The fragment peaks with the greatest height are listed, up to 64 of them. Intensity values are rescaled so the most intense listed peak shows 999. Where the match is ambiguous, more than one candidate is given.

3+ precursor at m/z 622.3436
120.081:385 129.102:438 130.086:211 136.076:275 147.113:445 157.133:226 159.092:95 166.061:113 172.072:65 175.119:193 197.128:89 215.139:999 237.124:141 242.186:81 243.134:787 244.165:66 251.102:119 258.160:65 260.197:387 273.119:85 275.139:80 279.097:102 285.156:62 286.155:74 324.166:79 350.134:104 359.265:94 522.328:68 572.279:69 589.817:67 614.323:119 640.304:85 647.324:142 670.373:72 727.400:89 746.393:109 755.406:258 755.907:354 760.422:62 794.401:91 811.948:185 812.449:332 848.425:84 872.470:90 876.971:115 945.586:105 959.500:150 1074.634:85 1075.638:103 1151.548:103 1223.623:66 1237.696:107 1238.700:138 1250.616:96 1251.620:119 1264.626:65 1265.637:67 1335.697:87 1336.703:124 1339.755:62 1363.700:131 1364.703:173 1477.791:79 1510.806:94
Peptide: IQ(deam)IGNTYEGRPIYVLK
Estimated confidence: confident
Mods: deamidation on Q2
Chemical formula: C86H137N21O25
Share of listed intensity explained: 57%
Bonds covered: 9 of 15
Source protein: Carboxypeptidase A1 (CPA1, P15085)
Position in protein: 146-161
Protein's organism: Homo sapiens
Stretches of unproven order: I1-Q2, G4-T6, G9-I12
Explained peaks:
129.102 → y1-H2O
130.086 → y1-NH3
136.076 → imm Y
147.113 → y1
172.072 → internal GN
215.139 → a2
242.186 → y2-H2O
243.134 → b2
260.197 → y2
273.119 → internal GNT
285.156 → internal IGN
350.134 → internal YEG
359.265 → y3
522.328 → y4
755.406 → y13++
755.907 → y13++ isotope
811.948 → y14++
812.449 → y14++ isotope
945.586 → y8
1074.634 → y9
1075.638 → y9 isotope
1237.696 → y10
1238.700 → y10 isotope

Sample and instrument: The sample was taken from Homo sapiens. Conditions of this sample: clinical group: histologically normal; time: fetal; material: gut; extract: basic reversed-phase peptide fractionation; method: basic reversed-phase fractionation, LTQ Orbitrap Elite; fraction: 20. Proteins were digested with trypsin. Frag. method: HCD.